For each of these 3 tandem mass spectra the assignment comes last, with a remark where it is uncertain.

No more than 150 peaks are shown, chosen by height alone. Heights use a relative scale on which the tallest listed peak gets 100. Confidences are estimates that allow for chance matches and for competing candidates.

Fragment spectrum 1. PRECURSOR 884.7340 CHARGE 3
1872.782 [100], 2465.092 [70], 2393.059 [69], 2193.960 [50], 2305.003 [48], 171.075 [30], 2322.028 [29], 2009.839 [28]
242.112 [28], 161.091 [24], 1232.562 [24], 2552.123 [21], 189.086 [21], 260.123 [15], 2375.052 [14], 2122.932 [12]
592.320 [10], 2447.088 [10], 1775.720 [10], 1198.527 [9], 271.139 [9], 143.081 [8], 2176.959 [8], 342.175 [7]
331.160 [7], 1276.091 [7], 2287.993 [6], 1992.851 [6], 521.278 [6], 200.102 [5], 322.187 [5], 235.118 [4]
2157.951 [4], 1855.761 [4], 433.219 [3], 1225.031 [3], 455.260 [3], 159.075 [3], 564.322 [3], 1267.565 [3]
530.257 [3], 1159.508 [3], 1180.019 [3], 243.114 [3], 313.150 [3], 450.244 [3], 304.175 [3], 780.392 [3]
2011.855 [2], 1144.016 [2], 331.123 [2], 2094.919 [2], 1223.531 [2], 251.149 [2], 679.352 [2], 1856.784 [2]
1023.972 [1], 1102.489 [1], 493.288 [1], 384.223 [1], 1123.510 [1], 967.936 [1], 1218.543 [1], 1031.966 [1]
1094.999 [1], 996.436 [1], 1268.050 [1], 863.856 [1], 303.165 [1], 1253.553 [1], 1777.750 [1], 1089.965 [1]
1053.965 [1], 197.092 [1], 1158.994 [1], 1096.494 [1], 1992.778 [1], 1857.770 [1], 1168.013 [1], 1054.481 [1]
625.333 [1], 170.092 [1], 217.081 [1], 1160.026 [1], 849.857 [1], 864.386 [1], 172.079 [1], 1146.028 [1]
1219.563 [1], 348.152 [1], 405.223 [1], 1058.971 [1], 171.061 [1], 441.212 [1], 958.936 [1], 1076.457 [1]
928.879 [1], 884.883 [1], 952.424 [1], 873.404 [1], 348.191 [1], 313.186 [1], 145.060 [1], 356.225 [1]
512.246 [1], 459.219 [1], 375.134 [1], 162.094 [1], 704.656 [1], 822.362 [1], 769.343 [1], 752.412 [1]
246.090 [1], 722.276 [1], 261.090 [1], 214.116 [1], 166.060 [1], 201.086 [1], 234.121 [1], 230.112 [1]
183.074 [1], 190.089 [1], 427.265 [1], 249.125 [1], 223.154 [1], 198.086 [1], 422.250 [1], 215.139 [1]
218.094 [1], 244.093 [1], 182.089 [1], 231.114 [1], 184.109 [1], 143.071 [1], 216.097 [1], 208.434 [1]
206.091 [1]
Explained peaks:
  143.081 int. AA
  159.075 int. SA
  161.091 a2
  162.094 a2 iso1
  171.075 b2-H2O
  172.079 b2-H2O iso1
  183.074 int. AE(-h2o)
  189.086 b2
  190.089 b2 iso1
  200.102 int. AQ
  216.097 int. EN-CO
  217.081 int. SE
  223.154 int. IH-CO
  230.112 int. SAA
  235.118 int. HP
  242.112 b3-H2O
  243.114 b3-H2O iso1
  244.093 int. EN
  251.149 int. IH
  260.123 b3
  271.139 int. AAQ
  303.165 a4
  313.150 b4-H2O
  313.186 int. QAI
  322.187 int. AIH
  331.123 int. SEN
  331.160 b4
  342.175 int. AAQA
  348.152 int. EFA
  348.191 int. FLS
  384.223 int. AQAI
  405.223 int. IHPG
  441.212 b5-H2O
  450.244 int. QAIH
  459.219 b5
  512.246 b6-H2O
  530.257 b6
  625.333 b7-H2O
  780.392 b8
  996.436 y18-H2O(2+)
  1089.965 b21(2+)
  1223.531 y23-H2O(2+)
  1232.562 y23(2+)
  1253.553 b24(2+)
  1267.565 y24-NH3(2+)
  1276.091 y24(2+)
  1775.720 y16
  1855.761 y17-NH3
  1872.782 y17
  1992.851 y18-NH3
  2009.839 y18
  2122.932 y19
  2176.959 y20-NH3
  2193.960 y20
  2305.003 y21-NH3
  2322.028 y21
  2375.052 y22-H2O
  2393.059 y22
  2447.088 y23-NH3
Leading candidate: TSAAQAIHPGCGFLSENM(ox)EFAE(-h2o)LCK
Confidence: very low
Alternatives: TSAAQAIHPGCGFLS(-h2o)ENM(ox)EFAELCK, very low; TSAAQAIHPGCGFLSE(-h2o)NM(ox)EFAELCK, very low; TSAAQAIHPGCGFLSENM(ox)E(-h2o)FAELCK, very low

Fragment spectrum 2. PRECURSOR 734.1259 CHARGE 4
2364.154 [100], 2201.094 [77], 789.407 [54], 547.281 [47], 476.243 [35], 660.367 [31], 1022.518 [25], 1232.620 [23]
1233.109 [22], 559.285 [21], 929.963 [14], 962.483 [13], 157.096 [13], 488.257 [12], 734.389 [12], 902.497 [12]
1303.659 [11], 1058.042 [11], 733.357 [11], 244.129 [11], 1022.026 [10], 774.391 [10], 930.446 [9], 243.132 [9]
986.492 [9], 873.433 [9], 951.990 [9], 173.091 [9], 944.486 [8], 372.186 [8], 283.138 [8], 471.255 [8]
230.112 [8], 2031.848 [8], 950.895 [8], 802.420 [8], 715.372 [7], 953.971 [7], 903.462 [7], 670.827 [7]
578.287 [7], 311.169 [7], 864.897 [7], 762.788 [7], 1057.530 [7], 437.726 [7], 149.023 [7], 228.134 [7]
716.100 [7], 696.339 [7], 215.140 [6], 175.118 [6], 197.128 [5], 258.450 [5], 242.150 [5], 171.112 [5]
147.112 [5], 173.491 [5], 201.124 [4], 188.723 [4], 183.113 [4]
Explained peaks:
  147.112 y1
  157.096 b2
  171.112 int. AV
  173.091 int. AT
  197.128 int. LT-H2O
  215.140 int. LT
  228.134 b3
  230.112 y5-NH3(2+)
  242.150 int. AAV
  243.132 int. LE
  244.129 int. ATA
  311.169 b4-H2O
  471.255 b6
  476.243 y5
  547.281 y6
  660.367 y7
  670.827 y13(2+)
  715.372 b8-H2O
  789.407 y8
  802.420 b9-H2O
  864.897 y16-NH3(2+)
  873.433 y16(2+)
  902.497 y9
  929.963 y17(2+)
  944.486 b11-H2O
  962.483 b11
  986.492 y18(2+)
  1022.026 y19(2+)
  1057.530 y20(2+)
  2201.094 y21
  2364.154 y22
Leading candidate: VGATAAVYSAAILEYLTAEVLELAGNASK with a calcium ion in place of two protons (+37.947 Da) (unlocalised)
Confidence: high

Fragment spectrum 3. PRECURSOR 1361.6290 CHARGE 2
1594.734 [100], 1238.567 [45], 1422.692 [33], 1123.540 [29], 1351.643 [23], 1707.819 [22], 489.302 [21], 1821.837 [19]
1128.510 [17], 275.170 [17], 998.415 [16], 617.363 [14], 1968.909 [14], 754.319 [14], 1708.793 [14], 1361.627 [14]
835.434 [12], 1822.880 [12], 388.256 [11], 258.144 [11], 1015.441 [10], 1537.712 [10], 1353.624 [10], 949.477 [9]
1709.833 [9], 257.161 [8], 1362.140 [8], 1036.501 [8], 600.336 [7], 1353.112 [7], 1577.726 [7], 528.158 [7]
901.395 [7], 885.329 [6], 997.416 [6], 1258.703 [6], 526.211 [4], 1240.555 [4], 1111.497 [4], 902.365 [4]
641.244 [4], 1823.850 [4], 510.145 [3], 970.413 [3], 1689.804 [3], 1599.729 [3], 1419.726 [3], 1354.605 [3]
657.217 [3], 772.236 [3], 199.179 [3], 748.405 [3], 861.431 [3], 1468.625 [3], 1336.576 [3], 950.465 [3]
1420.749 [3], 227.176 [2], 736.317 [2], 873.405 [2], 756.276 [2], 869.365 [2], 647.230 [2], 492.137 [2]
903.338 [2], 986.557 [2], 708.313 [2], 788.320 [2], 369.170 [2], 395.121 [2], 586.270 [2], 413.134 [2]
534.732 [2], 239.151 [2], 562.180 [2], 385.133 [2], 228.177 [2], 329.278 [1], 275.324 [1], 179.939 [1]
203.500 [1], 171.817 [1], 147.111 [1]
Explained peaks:
  147.111 y1
  199.179 a2
  227.176 b2
  257.161 y2-H2O
  258.144 y2-NH3
  275.170 y2
  388.256 y3
  489.302 y4
  600.336 y5-NH3
  617.363 y5
  736.317 b7-H2O
  748.405 y6
  754.319 b7
  835.434 y7
  901.395 b8
  949.477 y8
  997.416 b9-H2O
  998.415 b9-NH3
  1015.441 b9
  1036.501 y9
  1111.497 b10-NH3
  1123.540 y10
  1128.510 b10
  1238.567 y11
  1351.643 y12
  1353.112 precursor-NH3(2+)
  1353.624 precursor-NH3(2+) iso1
  1354.605 b13-NH3
  1361.627 precursor(2+)
  1422.692 y13
  1537.712 y14
  1577.726 y15-NH3
  1594.734 y15
  1599.729 b15
  1689.804 y16-H2O
  1707.819 y16
  1821.837 y17
  1968.909 y18
Leading candidate: LLEDGED(-h2o)FNLGDALDSSNSMQTIQK
Confidence: very low
Alternatives: LLED(-h2o)GEDFNLGDALDSSNSMQTIQK, very low; LLEDGE(-h2o)DFNLGDALDSSNSMQTIQK, very low; LLE(-h2o)DGEDFNLGDALDSSNSMQTIQK, very low
Protein's organism: Homo sapiens

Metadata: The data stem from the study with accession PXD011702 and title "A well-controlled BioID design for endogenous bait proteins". This sample is of Homo sapiens origin. The study develops a BioID proximity-labelling design for endogenous p53 in which a T2A-BirA* module is knocked into the TP53 locus and a base editor converts T2A cleavage into a p53-BirA* fusion, giving isogenic control and bait populations. Endogenous-design samples are compared with forced overexpression of p53-BirA* and parental controls by label-free quantification after doxorubicin treatment, in biological triplicate. HCT116 cells, doxorubicin 1 µM and biotin 50 µM for 24 h, RIPA lysis, streptavidin bead enrichment of biotinylated proteins, on-bead trypsin digestion, label-free LC-MS/MS on Q Exactive (HCD). Enzyme used for proteolysis: trypsin. The instrument used was Q Exactive. The peak lists were processed by MaxQuant, which moves fragments of known charge to their 1+ m/z.